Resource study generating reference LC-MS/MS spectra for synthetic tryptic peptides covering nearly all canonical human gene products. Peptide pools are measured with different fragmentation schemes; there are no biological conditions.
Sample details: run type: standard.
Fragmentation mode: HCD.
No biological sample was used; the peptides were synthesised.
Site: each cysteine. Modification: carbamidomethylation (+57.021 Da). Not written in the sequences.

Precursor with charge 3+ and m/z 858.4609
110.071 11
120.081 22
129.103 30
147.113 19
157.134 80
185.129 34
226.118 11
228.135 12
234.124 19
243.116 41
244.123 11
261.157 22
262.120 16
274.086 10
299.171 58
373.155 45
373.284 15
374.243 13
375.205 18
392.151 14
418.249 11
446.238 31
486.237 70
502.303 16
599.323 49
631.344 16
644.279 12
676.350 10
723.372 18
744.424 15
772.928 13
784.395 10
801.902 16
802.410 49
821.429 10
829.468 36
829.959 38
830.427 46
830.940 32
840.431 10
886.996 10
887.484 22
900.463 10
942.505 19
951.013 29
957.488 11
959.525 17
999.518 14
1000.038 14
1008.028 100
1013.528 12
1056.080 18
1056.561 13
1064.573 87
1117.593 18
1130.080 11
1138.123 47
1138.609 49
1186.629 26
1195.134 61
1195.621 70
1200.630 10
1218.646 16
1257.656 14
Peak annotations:
imm. F 120.08
y(1)-H2O 129.10
y(1) 147.11
a(2) 157.13
b(2) 185.13
internal IN 228.14
internal NF-CO 234.12
y(2) 261.16
internal NF 262.12
b(3) 299.17
y(3) 374.24
internal INF 375.21
a(4) 418.25
b(4) 446.24
y(4) 502.30
y(5) 631.34
y(6) 744.42
y(14) 2+ 772.93
b(7)-NH3 784.40
y(15) 2+ 829.47
y(16) 2+ 887.00
y(8)-NH3 942.51
y(17) 2+ 951.01
y(8) 959.53
y(18)-NH3 2+ 999.52
y(18) 2+ 1008.03
y(9)-NH3 1013.53
y(19)-NH3 2+ 1056.08
y(19) 2+ 1064.57
y(10) 1117.59
y(20) 2+ 1138.12
y(21)-NH3 2+ 1186.63
y(21) 2+ 1195.13
y(11)-H2O 1200.63
y(11) 1218.65
Peptide matches:
  AINFLNQDIRGLTSASQLEQLNK (99%)
Calculated monoisotopic mass: 2572.3609 Da